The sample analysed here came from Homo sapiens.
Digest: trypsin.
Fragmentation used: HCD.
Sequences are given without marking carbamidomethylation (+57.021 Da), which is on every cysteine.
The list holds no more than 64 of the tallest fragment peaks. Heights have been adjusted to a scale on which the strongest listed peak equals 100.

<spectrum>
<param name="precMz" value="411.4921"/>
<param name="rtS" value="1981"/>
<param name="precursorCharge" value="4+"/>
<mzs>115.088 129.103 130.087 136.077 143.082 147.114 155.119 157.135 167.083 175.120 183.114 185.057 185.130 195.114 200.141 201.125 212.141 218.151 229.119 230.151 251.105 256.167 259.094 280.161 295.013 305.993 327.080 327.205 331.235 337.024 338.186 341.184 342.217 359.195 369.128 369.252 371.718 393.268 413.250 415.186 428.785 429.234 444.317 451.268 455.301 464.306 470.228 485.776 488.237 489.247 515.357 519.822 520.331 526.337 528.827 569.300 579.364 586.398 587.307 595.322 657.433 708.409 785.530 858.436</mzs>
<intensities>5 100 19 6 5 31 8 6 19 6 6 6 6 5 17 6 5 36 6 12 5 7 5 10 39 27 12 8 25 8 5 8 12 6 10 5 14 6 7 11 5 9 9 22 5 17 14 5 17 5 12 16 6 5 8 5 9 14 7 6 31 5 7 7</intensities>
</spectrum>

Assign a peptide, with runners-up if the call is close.
TKEEVEAAKAAALLAK - 99%

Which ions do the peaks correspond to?
int(AA-CO) 115.088, y1-H2O 129.103, y1-NH3 130.087, int(AA) 143.082, y1 147.114, int(AL-CO) 157.135, int(AL) 185.130, y2-H2O 200.141, y2-NH3 201.125, b2-H2O 212.141, y2 218.151, int(EV) 229.119, b2 230.151, int(AAL) 256.167, int(EE) 259.094, int(AAAL) 327.205, y3 331.235, b3-H2O 341.184, int(AAKA) 342.217, b3 359.195, int(AALL) 369.252, y8^2 393.268, y9^2 428.785, y4 444.317, y10^2 464.306, b4-H2O 470.228, b4 488.237, y5 515.357, y11-H2O^2 519.822, y11^2 528.827, b5-H2O 569.300, y6 586.398, b5 587.307, y7 657.433, y8 785.530

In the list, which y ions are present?
y1, y2, y3, y4, y5, y6, y7, y8, y9, y10 and y11.

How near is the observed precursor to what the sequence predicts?
That is an error of +5.6 ppm, since the calculated m/z is 411.4898.

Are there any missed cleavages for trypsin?
2; cleavage was missed after K2 and K9.